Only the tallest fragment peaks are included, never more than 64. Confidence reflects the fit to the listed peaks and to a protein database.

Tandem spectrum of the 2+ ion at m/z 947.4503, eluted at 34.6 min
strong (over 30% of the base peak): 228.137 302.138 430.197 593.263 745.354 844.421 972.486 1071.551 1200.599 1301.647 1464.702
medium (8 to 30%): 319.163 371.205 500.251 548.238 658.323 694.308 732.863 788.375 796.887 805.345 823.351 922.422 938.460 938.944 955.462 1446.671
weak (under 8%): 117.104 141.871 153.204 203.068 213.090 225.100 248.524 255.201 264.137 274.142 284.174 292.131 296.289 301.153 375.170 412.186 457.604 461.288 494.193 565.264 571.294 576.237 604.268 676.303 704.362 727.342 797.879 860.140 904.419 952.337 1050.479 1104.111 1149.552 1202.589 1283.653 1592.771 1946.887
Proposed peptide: SDVQYTEVQVSSAESHK (secure, 99%)
Calculated monoisotopic mass: 1892.8752 Da | Matched intensity: 90% | Protein: Platelet endothelial cell adhesion molecule (PECAM1, P16284) | Protein positions: 686-702 | Order taken from the database: S1-D2, H16-K17
What each peak is:
- b2, 203.068
- SH internal, 225.100
- VQ internal, 228.137
- QY-CO internal, 264.137
- a3, 274.142
- y2, 284.174
- QY internal, 292.131
- b3, 302.138
- y3, 371.205
- b4-H2O, 412.186
- b4, 430.197
- y4, 500.251
- a5, 565.264
- y5, 571.294
- b5-NH3, 576.237
- b5, 593.263
- y6, 658.323
- b6-H2O, 676.303
- b6, 694.308
- y7-H2O, 727.342
- y13 2+, 732.863
- y7, 745.354
- y14-NH3 2+, 788.375
- y14 2+, 796.887
- b7-H2O, 805.345
- b7, 823.351
- y8, 844.421
- b8-H2O, 904.419
- b8, 922.422
- prec-H2O 2+, 938.460
- prec-NH3 2+, 938.944
- y9-NH3, 955.462
- y9, 972.486
- b9, 1050.479
- y10, 1071.551
- b10, 1149.552
- y11, 1200.599
- y12, 1301.647
- y13, 1464.702
- y14, 1592.771

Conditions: Organism(s): Homo sapiens. Method used for fragmentation: HCD.